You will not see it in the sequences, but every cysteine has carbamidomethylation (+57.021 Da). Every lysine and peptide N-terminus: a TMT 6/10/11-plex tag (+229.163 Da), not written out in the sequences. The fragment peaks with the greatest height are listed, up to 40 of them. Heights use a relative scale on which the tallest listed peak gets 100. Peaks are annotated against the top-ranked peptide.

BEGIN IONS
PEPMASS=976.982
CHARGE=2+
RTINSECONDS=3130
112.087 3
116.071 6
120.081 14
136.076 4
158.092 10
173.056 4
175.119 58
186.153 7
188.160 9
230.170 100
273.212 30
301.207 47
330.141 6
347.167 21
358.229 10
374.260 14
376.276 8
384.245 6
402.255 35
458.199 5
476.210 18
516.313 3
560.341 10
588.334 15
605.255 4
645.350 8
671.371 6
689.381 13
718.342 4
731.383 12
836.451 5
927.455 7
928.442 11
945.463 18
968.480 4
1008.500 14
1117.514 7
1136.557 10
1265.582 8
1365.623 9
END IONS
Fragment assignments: y1 = 175.119 | y3 = 347.167 | y4 = 476.210 | y5 = 605.255 | y6 = 718.342 | y8 = 945.463 | y10 = 1117.514 | y12 = 1365.623 | b1 = 301.207 | b2 = 402.255 | b3 = 588.334 | b4 = 689.381 | b5 = 836.451 | b7 = 1008.500 | b8 = 1136.557 | y1-NH3 = 158.092 | y3-NH3 = 330.141 | y4-H2O = 458.199 | y8-H2O = 927.455 | y8-NH3 = 928.442 | b2-H2O = 384.245 | b4-H2O = 671.371 | a1 = 273.212 | a2 = 374.260 | a3 = 560.341 | internal-GD = 173.056 | imm R-NH3 = 112.087 | imm F = 120.081 | tag ion = 230.170
Top hit: ATWTFGDQVLEEGDR, probability 99%
Chemical formula: C83[13C]4H130N21[15N]O29
Monoisotopic mass: 1951.9479 Da
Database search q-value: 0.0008
Measured neutral mass: 1951.949 Da
Residues the ladder does not order: G6-D7, G13-D14

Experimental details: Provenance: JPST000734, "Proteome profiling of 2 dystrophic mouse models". Organism of origin: Mus musculus. Proteins were cut into peptides with trypsin. Fragmentation: HCD; instrument: Q Exactive.